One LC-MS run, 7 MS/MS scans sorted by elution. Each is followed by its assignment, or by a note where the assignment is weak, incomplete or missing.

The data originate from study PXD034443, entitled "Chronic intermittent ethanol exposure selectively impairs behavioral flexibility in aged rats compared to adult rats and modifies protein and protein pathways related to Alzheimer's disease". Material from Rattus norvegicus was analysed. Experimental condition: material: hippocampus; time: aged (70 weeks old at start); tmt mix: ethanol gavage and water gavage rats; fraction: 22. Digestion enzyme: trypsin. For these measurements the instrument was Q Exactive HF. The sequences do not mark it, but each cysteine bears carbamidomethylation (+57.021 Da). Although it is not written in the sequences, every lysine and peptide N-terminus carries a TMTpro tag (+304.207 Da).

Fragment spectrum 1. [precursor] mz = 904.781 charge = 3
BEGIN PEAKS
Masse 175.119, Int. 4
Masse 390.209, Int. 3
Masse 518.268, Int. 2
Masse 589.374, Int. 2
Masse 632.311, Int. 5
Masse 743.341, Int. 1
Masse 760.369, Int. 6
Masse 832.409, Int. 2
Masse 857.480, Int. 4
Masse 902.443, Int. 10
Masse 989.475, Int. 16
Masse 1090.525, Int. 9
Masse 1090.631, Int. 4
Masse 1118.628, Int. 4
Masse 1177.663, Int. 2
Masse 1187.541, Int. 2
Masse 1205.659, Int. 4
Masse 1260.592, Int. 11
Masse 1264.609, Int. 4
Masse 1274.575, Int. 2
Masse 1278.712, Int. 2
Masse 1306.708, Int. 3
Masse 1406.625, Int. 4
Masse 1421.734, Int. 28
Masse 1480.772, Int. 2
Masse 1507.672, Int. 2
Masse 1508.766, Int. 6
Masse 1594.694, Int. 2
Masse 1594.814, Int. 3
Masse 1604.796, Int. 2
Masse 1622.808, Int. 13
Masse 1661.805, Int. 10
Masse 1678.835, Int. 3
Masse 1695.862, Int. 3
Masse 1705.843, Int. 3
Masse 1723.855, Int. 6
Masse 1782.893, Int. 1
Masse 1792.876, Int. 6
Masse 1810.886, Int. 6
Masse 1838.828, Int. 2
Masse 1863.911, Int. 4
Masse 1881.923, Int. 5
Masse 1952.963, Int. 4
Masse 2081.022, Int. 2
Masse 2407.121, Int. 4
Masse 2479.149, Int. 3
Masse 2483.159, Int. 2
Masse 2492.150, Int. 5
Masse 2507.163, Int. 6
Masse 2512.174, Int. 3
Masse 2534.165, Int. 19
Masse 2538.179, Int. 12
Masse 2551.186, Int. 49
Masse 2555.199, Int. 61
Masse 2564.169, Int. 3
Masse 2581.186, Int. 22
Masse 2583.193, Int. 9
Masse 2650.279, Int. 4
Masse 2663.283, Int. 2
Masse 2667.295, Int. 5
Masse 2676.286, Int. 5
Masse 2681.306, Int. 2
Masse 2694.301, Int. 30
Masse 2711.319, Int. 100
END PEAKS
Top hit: QRPTSPFSTDSNTSAAQNQSQR
Confidence: 99%
Explained intensity: 34%; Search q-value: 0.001; Measured neutral mass: 2711.321 Da
What each peak is:
175.119,y1
390.209,y3
518.268,y4
589.374,b2
632.311,y5
743.341,y6-NH3
760.369,y6
857.480,b5-NH3
902.443,y8
989.475,y9
1090.525,y10
1090.631,a7
1118.628,b7
1177.663,a8
1187.541,y11-NH3
1205.659,b8
1274.575,y12-NH3
1278.712,a9
1306.708,b9
1406.625,y13
1421.734,b10
1480.772,a11
1507.672,y14
1508.766,b11
1594.694,y15
1594.814,a12
1604.796,b12-H2O
1622.808,b12
1695.862,a13
1705.843,b13-H2O
1723.855,b13
1782.893,a14
1792.876,b14-H2O
1810.886,b14
1838.828,y17
1863.911,b15-H2O
1881.923,b15
1952.963,b16
2081.022,b17

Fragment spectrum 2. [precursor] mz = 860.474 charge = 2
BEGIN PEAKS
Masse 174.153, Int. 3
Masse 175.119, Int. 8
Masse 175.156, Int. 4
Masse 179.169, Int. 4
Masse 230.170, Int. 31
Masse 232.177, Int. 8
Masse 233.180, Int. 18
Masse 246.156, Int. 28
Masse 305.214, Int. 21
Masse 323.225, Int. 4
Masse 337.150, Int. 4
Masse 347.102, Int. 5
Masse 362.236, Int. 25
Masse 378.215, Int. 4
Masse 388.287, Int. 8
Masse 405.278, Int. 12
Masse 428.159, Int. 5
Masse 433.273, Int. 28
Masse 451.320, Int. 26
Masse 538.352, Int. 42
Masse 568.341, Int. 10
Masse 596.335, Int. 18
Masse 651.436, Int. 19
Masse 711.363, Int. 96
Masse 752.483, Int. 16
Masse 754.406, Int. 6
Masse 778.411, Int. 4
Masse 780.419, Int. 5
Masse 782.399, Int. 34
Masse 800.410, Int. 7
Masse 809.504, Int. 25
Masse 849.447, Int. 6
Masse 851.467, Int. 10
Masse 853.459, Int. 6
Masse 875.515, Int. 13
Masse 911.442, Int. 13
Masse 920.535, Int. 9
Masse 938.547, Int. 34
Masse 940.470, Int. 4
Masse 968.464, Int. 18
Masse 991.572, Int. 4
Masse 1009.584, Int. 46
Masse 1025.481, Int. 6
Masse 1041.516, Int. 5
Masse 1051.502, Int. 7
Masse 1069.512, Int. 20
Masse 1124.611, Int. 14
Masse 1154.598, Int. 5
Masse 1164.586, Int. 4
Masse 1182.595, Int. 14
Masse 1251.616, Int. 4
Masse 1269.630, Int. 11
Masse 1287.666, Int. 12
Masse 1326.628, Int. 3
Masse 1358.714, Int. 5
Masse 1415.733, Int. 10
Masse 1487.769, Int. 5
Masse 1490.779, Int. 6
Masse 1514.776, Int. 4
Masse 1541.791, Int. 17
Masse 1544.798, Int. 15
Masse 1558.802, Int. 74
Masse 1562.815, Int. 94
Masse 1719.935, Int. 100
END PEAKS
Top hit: GAYDAQ(+0.98)GTLSK
Confidence: 99%
Explained intensity: 64%; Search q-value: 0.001; Protein match: Myelin basic protein (Mbp, P02688); Measured neutral mass: 1718.933 Da
What each peak is:
305.214,cleaved tag
362.236,b1
405.278,a2
433.273,b2
451.320,y1
538.352,y2
568.341,a3
596.335,b3
651.436,y3
711.363,b4
752.483,y4
754.406,a5
782.399,b5
809.504,y5
851.467,p-H2O++
911.442,b6
920.535,y6-H2O
938.547,y6
940.470,a7
968.464,b7
991.572,y7-H2O
1009.584,y7
1041.516,a8
1051.502,b8-H2O
1069.512,b8
1124.611,y8
1154.598,a9
1164.586,b9-H2O
1182.595,b9
1251.616,b10-H2O
1269.630,b10
1287.666,y9
1358.714,y10
1719.935,p

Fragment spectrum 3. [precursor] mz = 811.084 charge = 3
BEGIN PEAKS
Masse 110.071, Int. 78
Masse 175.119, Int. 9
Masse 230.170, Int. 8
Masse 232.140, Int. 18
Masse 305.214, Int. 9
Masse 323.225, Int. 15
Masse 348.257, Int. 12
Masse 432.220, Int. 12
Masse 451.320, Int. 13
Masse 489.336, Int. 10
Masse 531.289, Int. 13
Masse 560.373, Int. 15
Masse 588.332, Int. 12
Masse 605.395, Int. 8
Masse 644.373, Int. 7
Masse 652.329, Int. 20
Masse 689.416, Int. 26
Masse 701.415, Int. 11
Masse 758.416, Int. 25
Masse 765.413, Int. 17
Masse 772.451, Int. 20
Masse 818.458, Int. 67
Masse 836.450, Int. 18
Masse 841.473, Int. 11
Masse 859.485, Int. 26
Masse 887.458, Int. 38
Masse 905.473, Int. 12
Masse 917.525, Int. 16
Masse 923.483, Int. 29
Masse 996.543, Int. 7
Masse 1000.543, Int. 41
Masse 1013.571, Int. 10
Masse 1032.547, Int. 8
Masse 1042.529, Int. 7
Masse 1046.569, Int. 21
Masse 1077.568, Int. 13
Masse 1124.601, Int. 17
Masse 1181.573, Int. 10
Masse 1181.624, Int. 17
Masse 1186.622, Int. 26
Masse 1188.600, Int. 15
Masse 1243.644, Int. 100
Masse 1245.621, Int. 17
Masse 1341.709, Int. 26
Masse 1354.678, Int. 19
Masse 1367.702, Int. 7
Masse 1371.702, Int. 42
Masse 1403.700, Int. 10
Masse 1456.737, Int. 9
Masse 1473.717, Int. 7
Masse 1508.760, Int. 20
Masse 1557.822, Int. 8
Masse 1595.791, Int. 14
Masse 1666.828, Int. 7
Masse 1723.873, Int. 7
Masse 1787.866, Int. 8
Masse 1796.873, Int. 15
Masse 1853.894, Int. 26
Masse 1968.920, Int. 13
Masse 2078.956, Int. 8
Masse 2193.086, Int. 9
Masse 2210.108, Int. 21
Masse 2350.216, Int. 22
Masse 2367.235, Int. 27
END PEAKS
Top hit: M(+15.99)AELASHQGWLENIVAEGR
Confidence: 99%
Explained intensity: 61%; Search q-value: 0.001; Measured neutral mass: 2430.230 Da
What each peak is:
110.071,H immonium
175.119,y1
232.140,y2
305.214,cleaved tag
432.220,y4
531.289,y5
588.332,b3-CH4SO
644.373,y6
652.329,b3
701.415,b4-CH4SO
758.416,y7
765.413,b4
772.451,b5-CH4SO
836.450,b5
859.485,b6-CH4SO
887.458,y8
905.473,b6-H2O
923.483,b6
996.543,b7-CH4SO
1000.543,y9
1042.529,b7-H2O
1124.601,b8-CH4SO
1181.624,b9-CH4SO
1186.622,y10
1188.600,b8
1243.644,y11
1245.621,b9
1354.678,y12-NH3
1367.702,b10-CH4SO
1371.702,y12
1508.760,y13
1595.791,y14
1666.828,y15
1723.873,b13-CH4SO
1787.866,b13

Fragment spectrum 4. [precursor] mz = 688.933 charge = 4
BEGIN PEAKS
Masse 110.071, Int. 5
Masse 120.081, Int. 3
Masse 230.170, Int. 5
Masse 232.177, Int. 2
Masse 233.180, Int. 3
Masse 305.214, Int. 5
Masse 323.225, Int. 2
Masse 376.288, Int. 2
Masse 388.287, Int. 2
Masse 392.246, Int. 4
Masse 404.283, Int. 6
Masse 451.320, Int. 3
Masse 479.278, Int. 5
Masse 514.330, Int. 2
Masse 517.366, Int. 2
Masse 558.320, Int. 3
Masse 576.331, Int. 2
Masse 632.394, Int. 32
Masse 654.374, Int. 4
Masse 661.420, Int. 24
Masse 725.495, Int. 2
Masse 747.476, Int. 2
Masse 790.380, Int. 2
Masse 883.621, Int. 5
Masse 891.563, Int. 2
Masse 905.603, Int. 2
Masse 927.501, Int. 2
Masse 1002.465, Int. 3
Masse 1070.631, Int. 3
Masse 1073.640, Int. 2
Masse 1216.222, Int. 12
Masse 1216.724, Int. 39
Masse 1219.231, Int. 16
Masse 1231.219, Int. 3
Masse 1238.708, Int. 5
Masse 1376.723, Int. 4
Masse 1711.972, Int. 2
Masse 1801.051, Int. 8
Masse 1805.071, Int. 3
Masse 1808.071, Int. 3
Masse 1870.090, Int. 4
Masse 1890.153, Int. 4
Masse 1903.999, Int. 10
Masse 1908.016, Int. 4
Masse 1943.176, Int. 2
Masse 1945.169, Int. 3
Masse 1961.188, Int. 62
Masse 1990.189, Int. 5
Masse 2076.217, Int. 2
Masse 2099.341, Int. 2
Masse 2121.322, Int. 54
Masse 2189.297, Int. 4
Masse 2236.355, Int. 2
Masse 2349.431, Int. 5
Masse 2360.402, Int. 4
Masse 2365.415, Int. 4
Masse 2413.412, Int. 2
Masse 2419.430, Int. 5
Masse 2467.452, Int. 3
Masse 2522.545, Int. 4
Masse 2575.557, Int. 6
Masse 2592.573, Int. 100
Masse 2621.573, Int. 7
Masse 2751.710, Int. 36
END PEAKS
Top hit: VLDPFTIKPLDKK plus a sodium ion in place of a proton (+21.982 Da), site not determined
Confidence: 40%
Other contenders: none of these (confidence 60%)
Measured neutral mass: 2751.703 Da
What each peak is:
120.081,F immonium
305.214,cleaved tag
376.288,a1
404.283,b1
451.320,y1
517.366,b2
632.394,b3
883.621,y2
891.563,int PFTIK
1870.090,b11
2121.322,y10
2236.355,y11
2349.431,y12

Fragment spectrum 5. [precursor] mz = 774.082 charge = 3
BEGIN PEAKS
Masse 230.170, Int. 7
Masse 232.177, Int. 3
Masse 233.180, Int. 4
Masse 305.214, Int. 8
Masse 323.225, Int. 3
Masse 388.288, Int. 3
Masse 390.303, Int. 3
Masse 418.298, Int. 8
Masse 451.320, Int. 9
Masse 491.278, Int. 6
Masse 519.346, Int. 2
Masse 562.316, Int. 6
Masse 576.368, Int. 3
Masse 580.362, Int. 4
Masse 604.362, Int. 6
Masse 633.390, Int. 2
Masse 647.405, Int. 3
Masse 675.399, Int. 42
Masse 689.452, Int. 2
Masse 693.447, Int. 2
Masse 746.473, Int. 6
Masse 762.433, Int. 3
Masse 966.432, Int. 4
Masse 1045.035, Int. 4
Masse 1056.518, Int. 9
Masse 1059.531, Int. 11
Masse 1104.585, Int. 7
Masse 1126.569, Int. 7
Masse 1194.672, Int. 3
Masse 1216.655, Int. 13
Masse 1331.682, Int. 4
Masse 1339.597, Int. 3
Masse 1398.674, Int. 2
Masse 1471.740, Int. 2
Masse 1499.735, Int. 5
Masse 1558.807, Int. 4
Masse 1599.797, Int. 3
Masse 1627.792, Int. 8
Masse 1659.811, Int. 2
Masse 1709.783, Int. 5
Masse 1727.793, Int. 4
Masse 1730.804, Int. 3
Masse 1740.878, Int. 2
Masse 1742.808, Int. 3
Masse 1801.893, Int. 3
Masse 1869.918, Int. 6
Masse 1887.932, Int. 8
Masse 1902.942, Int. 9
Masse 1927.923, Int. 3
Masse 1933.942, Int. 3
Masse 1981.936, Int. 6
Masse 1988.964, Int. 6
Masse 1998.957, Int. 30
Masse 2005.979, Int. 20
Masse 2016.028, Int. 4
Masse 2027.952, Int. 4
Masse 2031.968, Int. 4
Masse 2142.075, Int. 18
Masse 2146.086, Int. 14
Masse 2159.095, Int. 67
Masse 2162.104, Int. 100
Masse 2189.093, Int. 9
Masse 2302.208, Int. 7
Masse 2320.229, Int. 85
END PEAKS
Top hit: LTNENLDLMEQLEK, carrying a sodium ion in place of a proton (+21.982 Da) at an undetermined site
Confidence: 40%
Other contenders: none of these (confidence 60%)
Measured neutral mass: 2319.224 Da
What each peak is:
305.214,cleaved tag
390.303,a1
418.298,b1
451.320,y1
519.346,b2
580.362,y2
633.390,b3
693.447,y3
762.433,b4
1126.569,b7
1194.672,y7
1331.682,y8
1471.740,a10
1499.735,b10
1558.807,y10
1599.797,a11
1627.792,b11
1740.878,b12
1801.893,y12
1869.918,b13
1902.942,y13
2320.229,p

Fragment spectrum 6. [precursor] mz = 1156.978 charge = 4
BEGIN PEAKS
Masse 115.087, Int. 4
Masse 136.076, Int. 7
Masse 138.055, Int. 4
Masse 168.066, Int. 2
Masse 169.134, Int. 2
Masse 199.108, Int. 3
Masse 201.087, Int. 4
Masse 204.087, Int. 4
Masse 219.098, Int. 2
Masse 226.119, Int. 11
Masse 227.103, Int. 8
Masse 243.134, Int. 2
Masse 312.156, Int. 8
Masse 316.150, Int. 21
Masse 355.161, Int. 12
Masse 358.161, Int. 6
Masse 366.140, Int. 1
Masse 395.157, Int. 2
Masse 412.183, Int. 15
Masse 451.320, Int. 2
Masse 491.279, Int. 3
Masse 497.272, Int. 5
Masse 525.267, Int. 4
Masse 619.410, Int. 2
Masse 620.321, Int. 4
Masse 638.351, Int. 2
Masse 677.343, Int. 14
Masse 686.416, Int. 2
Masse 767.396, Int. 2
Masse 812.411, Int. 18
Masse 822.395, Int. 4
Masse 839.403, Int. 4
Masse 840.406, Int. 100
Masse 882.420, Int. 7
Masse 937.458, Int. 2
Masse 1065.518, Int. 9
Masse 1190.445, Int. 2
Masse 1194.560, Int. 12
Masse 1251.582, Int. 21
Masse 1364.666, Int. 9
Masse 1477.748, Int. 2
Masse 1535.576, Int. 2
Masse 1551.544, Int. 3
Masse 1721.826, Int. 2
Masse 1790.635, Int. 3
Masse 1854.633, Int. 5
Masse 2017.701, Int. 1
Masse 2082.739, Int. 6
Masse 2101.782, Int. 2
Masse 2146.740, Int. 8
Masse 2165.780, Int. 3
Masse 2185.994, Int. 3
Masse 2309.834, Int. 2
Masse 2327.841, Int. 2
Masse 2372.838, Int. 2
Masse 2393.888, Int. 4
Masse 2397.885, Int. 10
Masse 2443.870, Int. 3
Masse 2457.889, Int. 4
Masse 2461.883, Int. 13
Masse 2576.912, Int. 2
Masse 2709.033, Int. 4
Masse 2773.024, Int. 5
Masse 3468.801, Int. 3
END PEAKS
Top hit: GEEGYPQEGILEDMPVDPSSEAYEM(+15.99)PSEEGYQDYEPEA with a potassium ion in place of a proton (+37.956 Da) (unlocalised)
Confidence: 20%
Other contenders: GEEGYPQEGILEDM(+15.99)PVDPSSEAYEMPSEEGYQDYEPEA with a potassium ion in place of a proton (+37.956 Da); the site is not settled (confidence 10%); none of these (confidence 70%)
Same sequence; the site is what is uncertain.
Measured neutral mass: 4623.883 Da
What each peak is (first sequence):
136.076,Y immonium
199.108,int EP-CO
201.087,y2-H2O
219.098,y2
226.119,int PQ
227.103,int EP
243.134,int LE
312.156,int PVD
316.150,y3
355.161,int PQE
358.161,int LED
412.183,int PQEG
491.279,b2
525.267,int PQEGI
620.321,b3
638.351,int PQEGIL
677.343,b4
812.411,a5
822.395,b5-H2O
840.406,b5
937.458,b6
1065.518,b7
1194.560,b8
1251.582,b9
1364.666,b10
1477.748,b11
1551.544,y13
1721.826,b13
2397.885,y21-CH4SO
2443.870,y21-H2O
2461.883,y21
2576.912,y22
2709.033,y24-CH4SO
2773.024,y24

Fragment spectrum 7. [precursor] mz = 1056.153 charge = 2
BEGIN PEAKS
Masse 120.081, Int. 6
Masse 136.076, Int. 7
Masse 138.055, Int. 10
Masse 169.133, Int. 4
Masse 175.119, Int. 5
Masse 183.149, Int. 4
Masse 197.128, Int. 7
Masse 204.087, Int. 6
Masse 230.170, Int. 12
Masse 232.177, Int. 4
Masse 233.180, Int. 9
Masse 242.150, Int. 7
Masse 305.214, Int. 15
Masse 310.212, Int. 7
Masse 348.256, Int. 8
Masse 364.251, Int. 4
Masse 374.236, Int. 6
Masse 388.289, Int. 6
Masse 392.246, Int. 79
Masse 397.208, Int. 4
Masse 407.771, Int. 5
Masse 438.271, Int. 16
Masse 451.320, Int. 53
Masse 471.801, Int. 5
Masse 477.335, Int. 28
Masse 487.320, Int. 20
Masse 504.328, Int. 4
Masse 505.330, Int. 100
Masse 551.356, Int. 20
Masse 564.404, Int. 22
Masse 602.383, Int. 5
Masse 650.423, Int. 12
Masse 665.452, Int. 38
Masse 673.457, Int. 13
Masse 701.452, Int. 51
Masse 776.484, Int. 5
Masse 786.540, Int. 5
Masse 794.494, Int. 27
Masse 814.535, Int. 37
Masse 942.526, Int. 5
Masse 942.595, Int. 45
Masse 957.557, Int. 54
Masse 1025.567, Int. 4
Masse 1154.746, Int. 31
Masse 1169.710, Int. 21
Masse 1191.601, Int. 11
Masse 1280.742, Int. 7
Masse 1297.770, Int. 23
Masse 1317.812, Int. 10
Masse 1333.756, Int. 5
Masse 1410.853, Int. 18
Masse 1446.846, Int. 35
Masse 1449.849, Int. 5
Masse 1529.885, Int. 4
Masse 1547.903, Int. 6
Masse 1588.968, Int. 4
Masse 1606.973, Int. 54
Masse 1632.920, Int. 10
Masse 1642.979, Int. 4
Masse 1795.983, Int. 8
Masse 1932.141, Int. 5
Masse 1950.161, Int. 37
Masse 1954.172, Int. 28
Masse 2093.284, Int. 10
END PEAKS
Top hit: SIPVIQIVYETLK
Confidence: 99%
Explained intensity: 80%; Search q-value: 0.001; Protein match: ATP-dependent RNA helicase DDX1 (Ddx1, Q641Y8); Measured neutral mass: 2110.291 Da
What each peak is:
136.076,Y immonium
169.133,int PV-CO
197.128,int PV
242.150,int IQ
305.214,cleaved tag
310.212,int IPV
364.251,a1
392.246,b1
438.271,int PVIQ
451.320,y1
477.335,a2
487.320,b2-H2O
505.330,b2
551.356,int PVIQI
564.404,y2
602.383,b3
650.423,int PVIQIV
665.452,y3
673.457,a4
701.452,b4
776.484,y4-H2O
786.540,a5
794.494,y4
814.535,b5
942.595,b6
957.557,y5
1154.746,b8
1169.710,y7
1280.742,y8-NH3
1297.770,y8
1317.812,b9
1410.853,y9
1446.846,b10
1529.885,b11-H2O
1547.903,b11
1588.968,y11-H2O
1606.973,y11
1642.979,b12-H2O